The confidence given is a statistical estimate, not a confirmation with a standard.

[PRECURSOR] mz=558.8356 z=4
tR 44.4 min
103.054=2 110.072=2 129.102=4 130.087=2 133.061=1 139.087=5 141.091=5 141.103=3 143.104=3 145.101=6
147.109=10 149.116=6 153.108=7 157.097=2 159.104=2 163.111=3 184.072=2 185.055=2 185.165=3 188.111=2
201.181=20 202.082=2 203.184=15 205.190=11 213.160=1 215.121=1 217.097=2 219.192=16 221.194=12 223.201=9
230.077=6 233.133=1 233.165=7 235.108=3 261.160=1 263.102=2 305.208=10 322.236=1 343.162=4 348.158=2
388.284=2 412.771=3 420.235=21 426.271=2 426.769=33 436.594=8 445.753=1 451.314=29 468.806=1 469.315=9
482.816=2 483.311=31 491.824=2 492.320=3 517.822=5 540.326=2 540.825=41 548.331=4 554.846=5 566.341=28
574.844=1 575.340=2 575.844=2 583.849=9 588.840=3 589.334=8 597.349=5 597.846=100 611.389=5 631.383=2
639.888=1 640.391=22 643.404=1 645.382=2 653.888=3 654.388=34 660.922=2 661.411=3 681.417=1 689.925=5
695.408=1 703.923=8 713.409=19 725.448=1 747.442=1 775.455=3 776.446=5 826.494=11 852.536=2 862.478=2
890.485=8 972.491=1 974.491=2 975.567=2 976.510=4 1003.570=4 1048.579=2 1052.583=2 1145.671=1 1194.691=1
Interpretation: (+304.21)-DK(+304.21)LDNLVLFDK(+304.21), very strong
Molecular formula: C81[13C]21H170N23[15N]3O28 | Precursor error: -7.2 ppm | Share of listed intensity explained: 57% | Cleavages seen: 10 of 10 | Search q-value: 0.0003 | Species: Capra hircus | Precursor neutral mass: 2231.313 Da
What each peak is:
mz,ion
185.165,internal LV-CO
202.082,internal DN-CO
213.160,internal LV
230.077,internal DN
233.165,internal LF-CO
235.108,internal FD-CO
261.160,internal LF
263.102,internal FD
305.208,cleaved tag
420.235,b1
426.769,b2^2
451.314,y1
483.311,b3^2
540.825,b4^2
548.331,y2-H2O
566.341,y2
588.840,b5-H2O^2
589.334,b5-NH3^2
597.846,b5^2
645.382,b6-H2O^2
654.388,b6^2
661.411,internal K(+304.21)LD
703.923,b7^2
713.409,y3
775.455,internal K(+304.21)LDN
826.494,y4
852.536,b2
1194.691,b5

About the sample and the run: The sample under study is from Capra hircus. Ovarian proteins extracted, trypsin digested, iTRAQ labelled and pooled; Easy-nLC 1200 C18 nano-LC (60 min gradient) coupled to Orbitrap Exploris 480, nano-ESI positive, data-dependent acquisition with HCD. Sample conditions: strain: Anhui white goat; material: ovary; itraq mix: prepubertal and pubertal ovaries. Peptides were generated by digestion with trypsin.